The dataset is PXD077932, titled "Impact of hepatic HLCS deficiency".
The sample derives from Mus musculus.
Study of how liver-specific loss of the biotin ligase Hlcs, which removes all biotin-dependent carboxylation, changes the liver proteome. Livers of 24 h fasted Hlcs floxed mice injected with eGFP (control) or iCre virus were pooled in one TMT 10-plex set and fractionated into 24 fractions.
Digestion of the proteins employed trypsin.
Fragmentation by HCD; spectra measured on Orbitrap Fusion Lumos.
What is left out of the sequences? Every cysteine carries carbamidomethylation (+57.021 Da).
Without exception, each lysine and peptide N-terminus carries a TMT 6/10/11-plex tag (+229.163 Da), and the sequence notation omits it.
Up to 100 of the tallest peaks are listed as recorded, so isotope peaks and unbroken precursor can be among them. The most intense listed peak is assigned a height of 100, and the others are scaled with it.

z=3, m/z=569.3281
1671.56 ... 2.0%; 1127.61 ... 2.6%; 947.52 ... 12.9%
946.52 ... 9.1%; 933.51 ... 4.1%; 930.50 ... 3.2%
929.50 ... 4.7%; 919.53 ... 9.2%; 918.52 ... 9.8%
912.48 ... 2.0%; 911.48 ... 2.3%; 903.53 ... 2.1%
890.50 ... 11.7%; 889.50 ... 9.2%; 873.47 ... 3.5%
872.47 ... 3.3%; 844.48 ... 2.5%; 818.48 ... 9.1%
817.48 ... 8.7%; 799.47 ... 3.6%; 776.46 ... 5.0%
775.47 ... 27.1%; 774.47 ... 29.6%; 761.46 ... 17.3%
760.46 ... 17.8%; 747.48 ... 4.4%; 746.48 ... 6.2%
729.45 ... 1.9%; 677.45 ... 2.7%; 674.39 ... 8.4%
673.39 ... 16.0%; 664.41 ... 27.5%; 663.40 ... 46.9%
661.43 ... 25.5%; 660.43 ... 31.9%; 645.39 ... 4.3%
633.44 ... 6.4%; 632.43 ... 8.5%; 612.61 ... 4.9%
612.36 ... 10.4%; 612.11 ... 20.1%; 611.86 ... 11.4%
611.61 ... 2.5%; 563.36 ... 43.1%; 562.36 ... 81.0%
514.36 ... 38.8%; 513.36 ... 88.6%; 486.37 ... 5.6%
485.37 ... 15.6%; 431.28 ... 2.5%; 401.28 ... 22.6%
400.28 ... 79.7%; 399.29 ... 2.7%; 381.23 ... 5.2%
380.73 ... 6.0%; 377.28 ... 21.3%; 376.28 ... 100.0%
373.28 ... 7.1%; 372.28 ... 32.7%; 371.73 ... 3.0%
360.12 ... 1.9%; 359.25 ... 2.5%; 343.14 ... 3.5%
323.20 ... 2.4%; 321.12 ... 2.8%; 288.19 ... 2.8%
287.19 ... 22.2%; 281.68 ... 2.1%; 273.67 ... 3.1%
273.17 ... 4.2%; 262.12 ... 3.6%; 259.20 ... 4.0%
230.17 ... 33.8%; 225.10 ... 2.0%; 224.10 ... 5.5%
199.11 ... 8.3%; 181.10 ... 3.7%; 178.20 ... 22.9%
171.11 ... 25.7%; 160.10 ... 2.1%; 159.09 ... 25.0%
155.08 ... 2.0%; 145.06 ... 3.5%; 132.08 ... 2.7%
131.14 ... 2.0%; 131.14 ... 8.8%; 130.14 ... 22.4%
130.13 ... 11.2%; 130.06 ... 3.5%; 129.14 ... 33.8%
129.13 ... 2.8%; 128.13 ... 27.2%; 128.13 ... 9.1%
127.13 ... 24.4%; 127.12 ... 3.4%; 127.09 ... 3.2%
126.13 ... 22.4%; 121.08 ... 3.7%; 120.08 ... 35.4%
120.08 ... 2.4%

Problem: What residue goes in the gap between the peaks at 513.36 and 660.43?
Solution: It works out to 147.07, which fits phenylalanine (F) (residue mass 147.07).

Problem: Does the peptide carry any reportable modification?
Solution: Yes: deamidation on N6.

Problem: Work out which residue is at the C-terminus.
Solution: It is lysine (K).

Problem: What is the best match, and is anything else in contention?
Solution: GIIFNN[Deamidated]GPTWK
Estimated probability: 0.99

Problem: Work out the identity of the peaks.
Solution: 376.28 y1, 562.36 y2, 281.68 y2++, 663.40 y3, 760.46 y4, 380.73 y4++, 817.48 y5, 287.19 b1, 400.28 b2, 513.36 b3, 660.43 b4, 774.47 b5, 889.50 b6, 946.52 b7, 359.25 y1-NH3, 273.17 y2-NH3++, 645.39 y3-H2O, 323.20 y3-H2O++, 371.73 y4-H2O++, 799.47 y5-H2O, 872.47 b6-NH3, 929.50 b7-NH3, 259.20 a1, 372.28 a2, 485.37 a3, 632.43 a4, 746.48 a5, 918.52 a7, 127.09 internal GP-CO, 155.08 internal GP, 171.11 internal PT-CO, 181.10 internal PT-H2O, 199.11 internal PT, 262.12 internal FN, 120.08 immonium F, 159.09 immonium W, 230.17 whole tag, 126.13 reporter, 127.12 reporter, 127.13 reporter, 128.13 reporter, 128.13 reporter, 129.13 reporter, 129.14 reporter, 130.13 reporter, 130.14 reporter, 131.14 reporter, 131.14 reporter, 121.08 immonium F isotope, 160.10 immonium W isotope, 273.67 y2-NH3++ isotope, 288.19 b1 isotope, 373.28 a2 isotope, 377.28 y1 isotope, 381.23 y4++ isotope, 401.28 b2 isotope, 486.37 a3 isotope, 514.36 b3 isotope, 563.36 y2 isotope, 633.44 a4 isotope, 661.43 b4 isotope, 664.41 y3 isotope, 747.48 a5 isotope, 761.46 y4 isotope, 775.47 b5 isotope, 818.48 y5 isotope, 873.47 b6-NH3 isotope, 919.53 a7 isotope, 930.50 b7-NH3 isotope

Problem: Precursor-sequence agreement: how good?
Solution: We calculate m/z 569.3274, so the error is +1.2 ppm.

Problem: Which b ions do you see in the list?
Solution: b1, b2, b3, b4, b5, b6 and b7.